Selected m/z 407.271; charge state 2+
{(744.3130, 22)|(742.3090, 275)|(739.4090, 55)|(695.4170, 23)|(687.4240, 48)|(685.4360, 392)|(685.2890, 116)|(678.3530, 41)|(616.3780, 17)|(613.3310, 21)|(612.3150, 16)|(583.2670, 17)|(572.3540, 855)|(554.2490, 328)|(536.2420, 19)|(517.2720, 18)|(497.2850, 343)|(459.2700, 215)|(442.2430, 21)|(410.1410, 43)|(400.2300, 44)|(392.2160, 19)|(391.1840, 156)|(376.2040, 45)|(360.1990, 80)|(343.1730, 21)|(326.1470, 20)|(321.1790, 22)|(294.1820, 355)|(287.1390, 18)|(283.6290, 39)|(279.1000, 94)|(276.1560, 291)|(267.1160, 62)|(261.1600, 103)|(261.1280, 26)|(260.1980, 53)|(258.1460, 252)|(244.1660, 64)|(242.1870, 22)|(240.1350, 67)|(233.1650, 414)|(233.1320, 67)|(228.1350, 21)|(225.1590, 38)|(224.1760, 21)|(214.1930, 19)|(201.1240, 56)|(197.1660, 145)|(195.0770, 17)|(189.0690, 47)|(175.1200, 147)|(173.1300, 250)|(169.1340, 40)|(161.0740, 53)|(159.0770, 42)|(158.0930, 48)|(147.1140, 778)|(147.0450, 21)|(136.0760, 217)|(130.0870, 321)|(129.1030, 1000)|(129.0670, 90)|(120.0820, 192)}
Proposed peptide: KIIVQGR
Confidence in the match: 0.98
Elemental formula: C36H68N12O9; Intensity explained: 21%; Order not fixed by the main ion series: Q5-G6
Marked peaks: [(158.0930, "y_1-NH3"), (175.1200, "y_1"), (214.1930, "a_2"), (224.1760, "b_2-H2O"), (225.1590, "b_2-NH3"), (242.1870, "b_2"), (343.1730, "y_3-NH3"), (360.1990, "y_3"), (442.2430, "y_4-NH3"), (459.2700, "y_4"), (572.3540, "y_5"), (685.4360, "y_6")]

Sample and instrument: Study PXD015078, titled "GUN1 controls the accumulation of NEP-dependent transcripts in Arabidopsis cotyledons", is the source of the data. The biological source of the sample is Arabidopsis thaliana. Sample conditions: strain: Col-0; genotype: wild type; material: seedlings (cotyledons); treatment: lincomycin; time: 6 days after sowing; extract: soluble protein fraction. The enzyme used for digestion was trypsin. For these measurements the instrument was Q Exactive.